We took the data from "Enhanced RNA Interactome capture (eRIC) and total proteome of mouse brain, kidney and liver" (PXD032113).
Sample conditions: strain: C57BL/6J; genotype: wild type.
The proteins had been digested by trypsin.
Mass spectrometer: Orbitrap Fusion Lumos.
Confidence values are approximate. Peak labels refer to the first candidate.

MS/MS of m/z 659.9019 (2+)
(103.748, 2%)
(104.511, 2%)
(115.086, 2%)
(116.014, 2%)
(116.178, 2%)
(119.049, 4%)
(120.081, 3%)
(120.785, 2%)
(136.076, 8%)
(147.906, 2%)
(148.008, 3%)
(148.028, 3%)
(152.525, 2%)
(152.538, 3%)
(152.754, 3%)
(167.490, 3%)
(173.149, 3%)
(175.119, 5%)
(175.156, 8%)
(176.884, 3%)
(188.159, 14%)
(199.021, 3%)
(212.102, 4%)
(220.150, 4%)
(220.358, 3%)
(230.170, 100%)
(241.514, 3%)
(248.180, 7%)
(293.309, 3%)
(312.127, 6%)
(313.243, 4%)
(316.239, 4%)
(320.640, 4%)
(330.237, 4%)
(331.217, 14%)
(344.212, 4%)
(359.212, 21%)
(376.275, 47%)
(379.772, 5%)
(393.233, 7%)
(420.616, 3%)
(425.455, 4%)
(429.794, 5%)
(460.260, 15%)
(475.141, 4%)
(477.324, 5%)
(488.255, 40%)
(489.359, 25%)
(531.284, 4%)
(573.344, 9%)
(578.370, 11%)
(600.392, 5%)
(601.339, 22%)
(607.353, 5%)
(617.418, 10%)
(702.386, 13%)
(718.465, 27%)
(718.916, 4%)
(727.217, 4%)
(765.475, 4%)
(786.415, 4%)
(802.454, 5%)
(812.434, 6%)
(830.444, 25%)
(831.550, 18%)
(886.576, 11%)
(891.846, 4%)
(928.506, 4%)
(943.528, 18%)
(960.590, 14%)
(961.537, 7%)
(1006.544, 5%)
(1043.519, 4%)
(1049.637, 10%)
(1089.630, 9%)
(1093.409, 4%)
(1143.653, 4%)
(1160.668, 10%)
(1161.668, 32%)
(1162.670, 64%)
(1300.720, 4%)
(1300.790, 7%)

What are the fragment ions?
376.275 is y1+, 489.359 is y2+, 617.418 is y3+, 718.465 is y4+, 831.550 is y5+, 960.590 is y6+, 359.212 is b1+, 488.255 is b2+, 601.339 is b3+, 702.386 is b4+, 830.444 is b5+, 943.528 is b6+, 600.392 is y3-NH3+, 812.434 is b5-H2O+, 331.217 is a1+, 460.260 is a2+, 573.344 is a3+, 802.454 is a5+, 230.170 is intact tag

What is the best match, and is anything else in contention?
[+229.1629]-EEITQLK[+229.1629] [99%]

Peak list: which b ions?
b1, b2, b3, b4, b5 and b6.

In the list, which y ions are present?
y1, y2, y3, y4, y5 and y6.

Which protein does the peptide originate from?
Ribosome-binding protein 1 (Rrbp1, Q99PL5), residues 1539 to 1545.

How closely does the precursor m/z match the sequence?
Using the theoretical m/z of 659.9028, one obtains an error of -1.3 ppm.